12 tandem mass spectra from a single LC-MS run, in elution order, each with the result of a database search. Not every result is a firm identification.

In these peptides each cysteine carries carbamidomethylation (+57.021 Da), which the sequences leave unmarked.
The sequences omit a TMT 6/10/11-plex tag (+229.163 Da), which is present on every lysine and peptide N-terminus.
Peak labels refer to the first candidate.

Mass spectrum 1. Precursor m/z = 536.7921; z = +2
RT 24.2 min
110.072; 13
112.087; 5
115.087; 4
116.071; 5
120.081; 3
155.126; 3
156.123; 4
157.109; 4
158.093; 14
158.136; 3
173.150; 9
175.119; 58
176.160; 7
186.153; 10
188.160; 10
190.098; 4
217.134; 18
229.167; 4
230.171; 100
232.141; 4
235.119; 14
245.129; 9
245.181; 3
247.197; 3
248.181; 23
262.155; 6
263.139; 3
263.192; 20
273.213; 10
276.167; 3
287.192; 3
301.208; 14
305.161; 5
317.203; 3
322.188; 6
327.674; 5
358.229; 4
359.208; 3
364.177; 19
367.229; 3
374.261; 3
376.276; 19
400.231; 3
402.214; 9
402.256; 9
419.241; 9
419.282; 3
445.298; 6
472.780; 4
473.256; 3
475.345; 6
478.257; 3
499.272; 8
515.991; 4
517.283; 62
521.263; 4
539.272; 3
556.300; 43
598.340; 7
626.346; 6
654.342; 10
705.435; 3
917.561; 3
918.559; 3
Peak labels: 175.119 is y1, 322.188 is y2, 419.241 is y3, 556.300 is y4, 301.208 is b1, 402.256 is b2, 517.283 is b3, 654.342 is b4, 327.674 is b4^2+, 157.109 is y1-18, 158.093 is y1-17, 305.161 is y2-17, 402.214 is y3-17, 539.272 is y4-17, 499.272 is b3-18, 273.213 is a1, 374.261 is a2, 626.346 is a4, 217.134 is int PF-28, 235.119 is int HP, 245.129 is int PF, 110.072 is H immonium, 112.087 is R-17 immonium, 120.081 is F immonium, 230.171 is tag ion
Candidate: ATDHPFR (95%)
Backbone bonds with an ion: 6 of 6
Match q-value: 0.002
Observed mass: 1071.570 Da
Order not shown by the fragments: none

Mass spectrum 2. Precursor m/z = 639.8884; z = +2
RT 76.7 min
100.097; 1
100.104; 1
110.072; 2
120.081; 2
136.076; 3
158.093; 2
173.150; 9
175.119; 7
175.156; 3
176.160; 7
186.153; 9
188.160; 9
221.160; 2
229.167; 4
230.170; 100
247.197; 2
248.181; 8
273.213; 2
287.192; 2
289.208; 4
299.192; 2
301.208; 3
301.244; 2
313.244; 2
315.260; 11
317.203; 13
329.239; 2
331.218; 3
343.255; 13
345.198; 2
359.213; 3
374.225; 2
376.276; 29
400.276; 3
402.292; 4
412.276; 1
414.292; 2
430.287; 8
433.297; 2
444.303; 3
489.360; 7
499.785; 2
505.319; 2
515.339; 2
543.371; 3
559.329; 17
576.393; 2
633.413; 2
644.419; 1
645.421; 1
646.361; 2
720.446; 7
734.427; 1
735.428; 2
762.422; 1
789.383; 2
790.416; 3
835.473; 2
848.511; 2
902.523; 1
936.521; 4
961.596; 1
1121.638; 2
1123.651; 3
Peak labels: 376.276 is y1, 489.360 is y2, 576.393 is y3, 633.413 is y4, 720.446 is y5, 835.473 is y6, 936.521 is y7, 343.255 is b1, 444.303 is b2, 559.329 is b3, 646.361 is b4, 790.416 is b6, 315.260 is a1, 762.422 is a6, 230.170 is tag ion
Candidate: LTDSGSIK (95%)
Backbone bonds with an ion: 7 of 7
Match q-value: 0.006
Observed mass: 1277.762 Da
Order not shown by the fragments: none

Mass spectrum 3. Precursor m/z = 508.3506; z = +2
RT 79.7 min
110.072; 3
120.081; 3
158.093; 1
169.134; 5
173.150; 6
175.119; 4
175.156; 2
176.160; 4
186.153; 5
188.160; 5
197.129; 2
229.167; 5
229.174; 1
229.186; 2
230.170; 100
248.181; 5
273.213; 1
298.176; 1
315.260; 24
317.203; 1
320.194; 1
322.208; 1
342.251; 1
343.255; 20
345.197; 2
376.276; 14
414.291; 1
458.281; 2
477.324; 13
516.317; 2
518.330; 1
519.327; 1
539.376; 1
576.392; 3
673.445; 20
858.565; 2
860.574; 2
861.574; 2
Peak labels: nothing assigned
Candidate: unknown
Observed mass: 1014.687 Da

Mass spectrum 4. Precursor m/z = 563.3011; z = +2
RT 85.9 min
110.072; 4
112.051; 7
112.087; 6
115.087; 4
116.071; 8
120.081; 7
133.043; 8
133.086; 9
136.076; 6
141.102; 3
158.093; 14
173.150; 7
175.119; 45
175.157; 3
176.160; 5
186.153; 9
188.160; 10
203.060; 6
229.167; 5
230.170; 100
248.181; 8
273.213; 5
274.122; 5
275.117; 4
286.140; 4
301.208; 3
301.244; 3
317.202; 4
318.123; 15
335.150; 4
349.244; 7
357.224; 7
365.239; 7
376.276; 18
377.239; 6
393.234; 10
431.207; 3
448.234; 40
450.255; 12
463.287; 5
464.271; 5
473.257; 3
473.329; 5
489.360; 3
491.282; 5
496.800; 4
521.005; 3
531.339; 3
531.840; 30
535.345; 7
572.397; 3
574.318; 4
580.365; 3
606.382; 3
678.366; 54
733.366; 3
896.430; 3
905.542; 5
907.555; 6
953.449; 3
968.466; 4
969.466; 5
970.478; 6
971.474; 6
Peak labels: nothing assigned
Candidate: not identified
Observed mass: 1124.588 Da

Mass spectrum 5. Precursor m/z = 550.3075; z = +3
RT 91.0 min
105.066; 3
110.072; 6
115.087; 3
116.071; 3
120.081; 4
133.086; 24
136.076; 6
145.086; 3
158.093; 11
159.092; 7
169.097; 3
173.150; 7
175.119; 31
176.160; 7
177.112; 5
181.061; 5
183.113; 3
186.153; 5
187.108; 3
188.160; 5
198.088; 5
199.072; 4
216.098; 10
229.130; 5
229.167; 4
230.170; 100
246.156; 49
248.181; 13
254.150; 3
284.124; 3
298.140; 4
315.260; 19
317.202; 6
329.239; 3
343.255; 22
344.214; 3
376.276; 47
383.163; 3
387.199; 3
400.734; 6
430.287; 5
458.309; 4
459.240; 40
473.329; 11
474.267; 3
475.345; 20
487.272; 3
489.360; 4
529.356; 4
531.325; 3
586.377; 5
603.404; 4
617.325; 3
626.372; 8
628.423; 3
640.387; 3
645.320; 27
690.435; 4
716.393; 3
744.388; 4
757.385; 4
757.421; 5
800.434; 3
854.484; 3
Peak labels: 376.276 is y1, 475.345 is y2, 603.404 is y3, 690.435 is y4, 344.214 is b2, 459.240 is b3, 645.320 is b4, 744.388 is b5, 586.377 is y3-17, 617.325 is a4, 716.393 is a5, 159.092 is W immonium, 230.170 is tag ion
Candidate: GGDWVSQSQVK (98%)
Backbone bonds with an ion: 8 of 10
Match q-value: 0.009
Observed mass: 1647.901 Da
Order not shown by the fragments: G1-G2, S6-Q7

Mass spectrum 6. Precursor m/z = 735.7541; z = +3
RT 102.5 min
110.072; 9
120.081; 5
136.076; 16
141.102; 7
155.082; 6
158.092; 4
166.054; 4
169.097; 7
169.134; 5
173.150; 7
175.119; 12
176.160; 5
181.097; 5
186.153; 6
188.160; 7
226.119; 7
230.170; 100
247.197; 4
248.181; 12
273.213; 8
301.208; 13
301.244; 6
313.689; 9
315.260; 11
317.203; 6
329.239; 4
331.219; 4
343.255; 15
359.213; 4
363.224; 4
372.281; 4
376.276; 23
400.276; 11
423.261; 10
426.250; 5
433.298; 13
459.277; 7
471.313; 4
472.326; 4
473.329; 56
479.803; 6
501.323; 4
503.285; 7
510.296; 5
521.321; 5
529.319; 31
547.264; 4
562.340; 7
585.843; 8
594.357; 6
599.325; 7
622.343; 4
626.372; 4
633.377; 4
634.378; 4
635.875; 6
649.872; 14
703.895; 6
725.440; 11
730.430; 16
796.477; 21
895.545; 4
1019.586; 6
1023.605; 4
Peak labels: 376.276 is y1, 433.298 is y2, 562.340 is y3, 633.377 is y4, 730.430 is y5, 423.261 is b3^2+, 479.803 is b4^2+, 230.170 is tag ion
Candidate: KEELM(+15.99)EQLPAEGK (90%)
Backbone bonds with an ion: 7 of 12
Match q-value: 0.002
Protein: SAP domain-containing protein (EHUX00137_LOCUS41950, A0A7S3TPZ4)
Location: 587-599
Observed mass: 2204.240 Da
Order not shown by the fragments: K1-E3, M5-L8

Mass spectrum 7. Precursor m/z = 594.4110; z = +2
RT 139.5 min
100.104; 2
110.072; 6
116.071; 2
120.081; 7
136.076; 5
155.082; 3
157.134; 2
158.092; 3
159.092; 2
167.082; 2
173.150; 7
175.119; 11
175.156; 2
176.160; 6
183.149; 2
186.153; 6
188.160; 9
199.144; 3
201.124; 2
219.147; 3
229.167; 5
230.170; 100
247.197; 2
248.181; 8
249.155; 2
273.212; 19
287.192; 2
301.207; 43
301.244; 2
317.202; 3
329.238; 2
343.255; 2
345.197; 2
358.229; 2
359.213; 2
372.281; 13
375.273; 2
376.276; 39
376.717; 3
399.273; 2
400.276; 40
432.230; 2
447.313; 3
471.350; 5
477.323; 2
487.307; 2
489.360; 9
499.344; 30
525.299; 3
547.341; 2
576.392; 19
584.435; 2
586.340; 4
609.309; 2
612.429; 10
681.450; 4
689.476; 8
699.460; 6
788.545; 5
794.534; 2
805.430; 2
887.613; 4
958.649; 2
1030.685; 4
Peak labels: 376.276 is y1, 489.360 is y2, 576.392 is y3, 689.476 is y4, 788.545 is y5, 887.613 is y6, 301.207 is b1, 400.276 is b2, 499.344 is b3, 612.429 is b4, 699.460 is b5, 681.450 is b5-18, 794.534 is b6-18, 273.212 is a1, 372.281 is a2, 471.350 is a3, 584.435 is a4, 199.144 is int VV, 201.124 is int IS, 230.170 is tag ion
Candidate: AVVISLK (90%)
Backbone bonds with an ion: 6 of 6
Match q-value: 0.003
Observed mass: 1186.807 Da
Order not shown by the fragments: none

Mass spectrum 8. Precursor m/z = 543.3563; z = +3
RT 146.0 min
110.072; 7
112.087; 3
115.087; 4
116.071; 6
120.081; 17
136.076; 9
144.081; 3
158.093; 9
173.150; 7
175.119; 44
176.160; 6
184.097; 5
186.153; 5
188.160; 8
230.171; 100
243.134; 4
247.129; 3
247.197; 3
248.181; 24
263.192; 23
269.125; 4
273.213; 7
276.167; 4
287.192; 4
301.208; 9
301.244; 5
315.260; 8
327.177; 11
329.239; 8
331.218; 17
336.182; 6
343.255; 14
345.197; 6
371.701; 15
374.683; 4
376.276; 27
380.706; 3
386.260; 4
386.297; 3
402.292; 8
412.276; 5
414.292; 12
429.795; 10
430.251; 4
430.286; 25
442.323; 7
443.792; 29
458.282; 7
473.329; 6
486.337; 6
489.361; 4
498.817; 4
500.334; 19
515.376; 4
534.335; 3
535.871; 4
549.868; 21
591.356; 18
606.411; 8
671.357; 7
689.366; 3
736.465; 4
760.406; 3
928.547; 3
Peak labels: 175.119 is y1, 928.547 is y8, 343.255 is b1, 443.792 is b4^2+, 500.334 is b5^2+, 549.868 is b6^2+, 606.411 is b7^2+, 158.093 is y1-17, 315.260 is a1, 112.087 is R-17 immonium, 230.171 is tag ion
Candidate: LKGEIVLIER (90%)
Backbone bonds with an ion: 7 of 9
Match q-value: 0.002
Observed mass: 1627.047 Da
Order not shown by the fragments: G3-E4, I8-E9

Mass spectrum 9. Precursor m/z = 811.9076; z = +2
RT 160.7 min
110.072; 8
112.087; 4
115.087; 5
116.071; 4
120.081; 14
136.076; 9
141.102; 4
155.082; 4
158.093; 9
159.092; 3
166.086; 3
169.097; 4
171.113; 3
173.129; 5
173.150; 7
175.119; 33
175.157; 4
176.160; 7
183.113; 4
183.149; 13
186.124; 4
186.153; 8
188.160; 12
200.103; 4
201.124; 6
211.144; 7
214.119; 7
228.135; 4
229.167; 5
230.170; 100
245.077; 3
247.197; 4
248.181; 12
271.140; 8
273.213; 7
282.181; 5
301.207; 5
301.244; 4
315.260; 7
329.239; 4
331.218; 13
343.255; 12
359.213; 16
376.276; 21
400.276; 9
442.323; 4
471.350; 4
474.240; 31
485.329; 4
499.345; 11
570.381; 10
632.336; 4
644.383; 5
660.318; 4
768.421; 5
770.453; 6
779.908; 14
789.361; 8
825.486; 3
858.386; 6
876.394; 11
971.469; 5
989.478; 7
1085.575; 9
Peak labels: 175.119 is y1, 359.213 is b1, 474.240 is b2, 660.318 is b3, 789.361 is b4, 876.394 is b5, 989.478 is b6, 158.093 is y1-17, 770.453 is y7-64, 1085.575 is y9-64, 858.386 is b5-18, 971.469 is b6-18, 331.218 is a1, 779.908 is precursor-64^2+, 112.087 is R-17 immonium, 159.092 is W immonium, 230.170 is tag ion
Candidate: EDWESIVNVM(+15.99)R (90%)
Backbone bonds with an ion: 7 of 10
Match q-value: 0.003
Protein: 60S acidic ribosomal protein P0 (EMIHUDRAFT_456254, R1D864)
Location: 74-84
Observed mass: 1621.801 Da
Order not shown by the fragments: V7-M10

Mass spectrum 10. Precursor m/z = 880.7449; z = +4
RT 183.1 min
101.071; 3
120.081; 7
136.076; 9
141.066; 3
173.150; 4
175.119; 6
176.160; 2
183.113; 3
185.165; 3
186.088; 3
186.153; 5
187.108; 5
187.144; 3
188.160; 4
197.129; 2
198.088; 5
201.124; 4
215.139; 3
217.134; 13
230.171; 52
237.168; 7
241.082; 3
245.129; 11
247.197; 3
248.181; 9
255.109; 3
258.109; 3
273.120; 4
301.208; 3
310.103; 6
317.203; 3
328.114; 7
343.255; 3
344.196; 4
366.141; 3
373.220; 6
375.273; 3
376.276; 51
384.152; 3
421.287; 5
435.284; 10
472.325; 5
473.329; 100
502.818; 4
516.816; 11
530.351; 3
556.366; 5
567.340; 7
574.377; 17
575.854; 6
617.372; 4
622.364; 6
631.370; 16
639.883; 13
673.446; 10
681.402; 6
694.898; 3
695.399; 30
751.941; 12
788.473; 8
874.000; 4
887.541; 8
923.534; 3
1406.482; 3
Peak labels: nothing assigned
Candidate: not identified
Observed mass: 3518.950 Da

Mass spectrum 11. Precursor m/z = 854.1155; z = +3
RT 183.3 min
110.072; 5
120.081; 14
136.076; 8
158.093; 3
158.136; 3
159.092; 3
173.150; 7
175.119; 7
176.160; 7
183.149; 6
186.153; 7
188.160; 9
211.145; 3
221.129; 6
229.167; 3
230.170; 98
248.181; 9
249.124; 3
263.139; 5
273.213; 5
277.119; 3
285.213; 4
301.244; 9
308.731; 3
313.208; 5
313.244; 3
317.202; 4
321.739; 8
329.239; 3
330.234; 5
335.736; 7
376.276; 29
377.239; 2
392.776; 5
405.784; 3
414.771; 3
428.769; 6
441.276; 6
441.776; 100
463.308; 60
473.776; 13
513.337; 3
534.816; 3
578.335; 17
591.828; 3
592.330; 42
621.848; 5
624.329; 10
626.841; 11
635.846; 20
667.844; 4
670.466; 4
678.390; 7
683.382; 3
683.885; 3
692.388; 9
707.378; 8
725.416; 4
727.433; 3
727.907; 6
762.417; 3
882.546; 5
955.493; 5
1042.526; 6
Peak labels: 376.276 is y1, 463.308 is y2, 578.335 is y3, 707.378 is y4, 955.493 is y6, 1042.526 is y7, 473.776 is b4^2+, 624.329 is b6^2+, 667.844 is b7^2+, 670.466 is b2-64, 882.546 is b4-64, 120.081 is F immonium, 159.092 is W immonium, 230.170 is tag ion
Candidate: M(+15.99)KPDWDSLASTFEDSK (98%)
Backbone bonds with an ion: 9 of 15
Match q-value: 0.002
Observed mass: 2559.325 Da
Order not shown by the fragments: M1-D4, W5-D6, L8-A9, T11-F12

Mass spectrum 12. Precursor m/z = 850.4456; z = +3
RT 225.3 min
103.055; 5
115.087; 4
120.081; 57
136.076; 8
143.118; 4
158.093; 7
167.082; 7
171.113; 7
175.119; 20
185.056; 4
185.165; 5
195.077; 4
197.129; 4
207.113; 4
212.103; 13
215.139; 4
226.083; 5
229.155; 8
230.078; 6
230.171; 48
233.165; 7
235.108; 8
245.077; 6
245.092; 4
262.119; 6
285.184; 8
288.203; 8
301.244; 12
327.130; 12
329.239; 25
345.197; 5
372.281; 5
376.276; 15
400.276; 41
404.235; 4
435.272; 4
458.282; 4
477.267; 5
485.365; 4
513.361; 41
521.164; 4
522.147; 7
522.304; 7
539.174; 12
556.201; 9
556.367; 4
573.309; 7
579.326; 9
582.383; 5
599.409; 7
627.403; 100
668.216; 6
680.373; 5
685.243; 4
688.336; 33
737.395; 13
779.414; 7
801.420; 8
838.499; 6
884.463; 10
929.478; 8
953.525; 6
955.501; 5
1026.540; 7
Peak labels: nothing assigned
Candidate: not identified
Observed mass: 2548.315 Da

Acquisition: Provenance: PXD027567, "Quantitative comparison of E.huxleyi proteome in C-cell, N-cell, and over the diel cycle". Species of origin: Emiliania huxleyi. Digestion was done with trypsin. These are HCD spectra acquired on Q Exactive HF.